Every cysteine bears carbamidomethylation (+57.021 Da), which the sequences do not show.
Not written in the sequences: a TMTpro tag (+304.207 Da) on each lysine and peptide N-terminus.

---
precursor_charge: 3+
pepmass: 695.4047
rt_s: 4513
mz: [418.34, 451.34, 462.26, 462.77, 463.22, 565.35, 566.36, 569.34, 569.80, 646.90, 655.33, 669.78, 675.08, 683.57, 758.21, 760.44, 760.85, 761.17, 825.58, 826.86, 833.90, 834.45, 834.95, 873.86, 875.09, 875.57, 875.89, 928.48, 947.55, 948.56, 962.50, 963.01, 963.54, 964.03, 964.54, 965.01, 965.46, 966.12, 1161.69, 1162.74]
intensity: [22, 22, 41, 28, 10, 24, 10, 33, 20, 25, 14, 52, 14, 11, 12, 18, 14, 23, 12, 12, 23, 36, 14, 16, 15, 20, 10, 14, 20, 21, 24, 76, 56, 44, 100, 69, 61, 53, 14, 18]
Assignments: 418.34 is b1; 451.34 is y1; 462.26 is y6++; 565.35 is b2; 566.36 is b2 isotope; 569.34 is y8++; 760.44 is y12++; 834.45 is y13++; 947.55 is b6; 1161.69 is b8
Possible peptides:
- IFPAVDVDASGTRK - 90%
Molecular formula: C81[13C]14H156N20[15N]4O27 | Theoretical neutral mass: 2083.1923 Da | Precursor mass error: -0.0 ppm | Explained intensity: 21% | Protein match: Transcription termination factor Rho (rho, A0A291QGB5) | Protein positions: 604-617 | Protein's organism: Streptomyces formicae | Observed mass: 2083.192 Da | Order not shown by the fragments: P3-D6, V7-D8, A9-R13

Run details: Species: Streptomyces formicae. Enzymatic digestion was performed using trypsin. These are CID spectra acquired on Orbitrap Eclipse. Low-resolution MS/MS; allow 0.5 m/z on fragment masses.